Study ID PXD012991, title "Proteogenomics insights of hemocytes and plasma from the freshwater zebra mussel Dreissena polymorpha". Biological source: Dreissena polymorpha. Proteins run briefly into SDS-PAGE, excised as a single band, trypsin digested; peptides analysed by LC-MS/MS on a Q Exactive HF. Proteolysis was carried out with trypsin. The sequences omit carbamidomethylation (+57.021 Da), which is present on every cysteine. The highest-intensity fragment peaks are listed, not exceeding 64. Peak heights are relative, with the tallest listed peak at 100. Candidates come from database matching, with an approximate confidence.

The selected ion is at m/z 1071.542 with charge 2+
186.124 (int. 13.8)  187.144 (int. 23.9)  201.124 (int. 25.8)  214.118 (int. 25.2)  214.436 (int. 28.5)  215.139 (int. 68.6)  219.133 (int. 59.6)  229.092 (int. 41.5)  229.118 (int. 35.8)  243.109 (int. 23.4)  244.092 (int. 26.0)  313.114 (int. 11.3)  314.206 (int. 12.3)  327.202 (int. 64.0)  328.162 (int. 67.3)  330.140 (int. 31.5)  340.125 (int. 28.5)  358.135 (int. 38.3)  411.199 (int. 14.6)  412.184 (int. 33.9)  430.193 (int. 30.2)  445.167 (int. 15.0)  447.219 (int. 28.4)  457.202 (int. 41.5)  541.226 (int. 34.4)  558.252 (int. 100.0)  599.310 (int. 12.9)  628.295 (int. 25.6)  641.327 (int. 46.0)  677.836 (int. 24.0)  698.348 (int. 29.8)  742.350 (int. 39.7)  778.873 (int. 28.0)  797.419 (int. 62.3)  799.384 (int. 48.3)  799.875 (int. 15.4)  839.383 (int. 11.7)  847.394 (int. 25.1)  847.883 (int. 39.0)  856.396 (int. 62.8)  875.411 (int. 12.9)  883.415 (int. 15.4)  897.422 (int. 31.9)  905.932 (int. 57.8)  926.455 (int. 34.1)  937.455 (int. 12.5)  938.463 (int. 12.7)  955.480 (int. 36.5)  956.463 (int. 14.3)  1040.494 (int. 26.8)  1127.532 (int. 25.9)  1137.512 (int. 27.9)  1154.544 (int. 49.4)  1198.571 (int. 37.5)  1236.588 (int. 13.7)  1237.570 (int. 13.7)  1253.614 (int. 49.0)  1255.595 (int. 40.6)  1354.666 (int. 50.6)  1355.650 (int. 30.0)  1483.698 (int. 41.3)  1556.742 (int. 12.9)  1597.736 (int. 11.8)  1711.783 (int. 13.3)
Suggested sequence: LDSNQPTKADGAGVENNVITV
Confidence: high, 99%
Modified residues: none
Monoisotopic mass: 2141.0600 Da
Explained intensity: 72%
Bond coverage: 13 of 20
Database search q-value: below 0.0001
Protein's organism: Dreissena polymorpha
Precursor neutral mass: 2141.069 Da
Residues the ladder does not order: L1-D2, S3-N4, P6-A9, D10-G11, T20-V21
Peak assignments: 219.133: y(2) +TV, 229.118: b(2) +LD, 430.193: b(4) +SN, 558.252: b(5) +Q, 955.480: b(9), 1127.532: b(11) +DG, 1198.571: b(12) +A, 1255.595: b(13) +G, 628.295: b(13)(2+), 1354.666: b(14) +V, 677.836: b(14)(2+), 1483.698: b(15) +E, 742.350: b(15)(2+), 1597.736: b(16) +N, 799.384: b(16)(2+), 1711.783: b(17) +N, 856.396: b(17)(2+), 905.932: b(18)(2+) +V, 314.206: y(3)-18, 412.184: b(4)-18, 541.226: b(5)-17, 938.463: b(9)-17, 1237.570: b(13)-18, 847.394: b(17)-18(2+), 847.883: b(17)-17(2+), 897.422: b(18)-17(2+), 201.124: a(2), 186.124: int NV-28, 187.144: int IT-28, 214.118: int NV, 215.139: int IT, 229.092: int NN, 243.109: int NQ, 244.092: int EN, 327.202: int PTK, 328.162: int NNV, 330.140: int SNQ, 340.125: int ENN-18, 358.135: int ENN, 445.167: int DSNQ, 457.202: int VENN